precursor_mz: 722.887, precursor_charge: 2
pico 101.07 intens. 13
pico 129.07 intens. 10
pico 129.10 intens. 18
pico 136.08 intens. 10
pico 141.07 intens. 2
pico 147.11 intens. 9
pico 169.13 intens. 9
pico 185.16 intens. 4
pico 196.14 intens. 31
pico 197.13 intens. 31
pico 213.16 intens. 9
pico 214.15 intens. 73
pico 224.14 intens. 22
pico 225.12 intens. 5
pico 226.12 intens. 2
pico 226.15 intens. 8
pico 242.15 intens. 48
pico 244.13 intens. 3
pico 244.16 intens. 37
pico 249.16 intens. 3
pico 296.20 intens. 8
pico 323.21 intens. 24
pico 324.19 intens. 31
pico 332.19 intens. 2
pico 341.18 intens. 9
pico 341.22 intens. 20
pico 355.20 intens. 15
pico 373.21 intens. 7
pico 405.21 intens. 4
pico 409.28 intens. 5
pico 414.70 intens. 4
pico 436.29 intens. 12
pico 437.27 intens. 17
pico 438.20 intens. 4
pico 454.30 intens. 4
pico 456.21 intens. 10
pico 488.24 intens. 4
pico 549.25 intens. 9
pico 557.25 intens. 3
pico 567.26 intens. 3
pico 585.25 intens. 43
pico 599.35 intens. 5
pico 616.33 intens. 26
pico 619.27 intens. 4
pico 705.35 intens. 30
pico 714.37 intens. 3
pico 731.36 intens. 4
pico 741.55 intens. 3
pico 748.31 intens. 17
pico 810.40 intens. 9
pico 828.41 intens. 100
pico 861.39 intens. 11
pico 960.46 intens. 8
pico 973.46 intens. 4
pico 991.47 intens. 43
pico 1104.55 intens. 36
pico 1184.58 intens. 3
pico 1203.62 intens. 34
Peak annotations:
y1	147.11
y2	244.16
y3	373.21
y4	488.24
y5	616.33
y6	731.36
y7	828.41
y7^2+	414.70
y8	991.47
y9	1104.55
y10	1203.62
b2	242.15
b3	341.22
b4	454.30
y1-H2O	129.10
y2-H2O	226.15
y3-H2O	355.20
y7-H2O	810.40
y8-H2O	973.46
b2-H2O	224.14
b2-NH3	225.12
b3-H2O	323.21
b3-NH3	324.19
b4-H2O	436.29
b4-NH3	437.27
b5-H2O	599.35
b10-NH3	1184.58
a1	101.07
a2	214.15
precursor-NH3^2+	714.37
IV-CO internal	185.16
IV internal	213.16
DK internal	244.13
PDK internal	341.18
PDKD internal	456.21
PDKDE internal	585.25
immonium Y	136.08
Ranked matches:
#1 QIVLYPDKDEPK, very strong, 99%
Mods: none | Explained intensity: 78% | Cleavages seen: 10 of 11 | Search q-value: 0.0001 | Observed mass: 1443.759 Da | Order taken from the database: Q1-I2

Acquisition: Enzyme used for proteolysis: trypsin. Instrument used: Q Exactive Plus.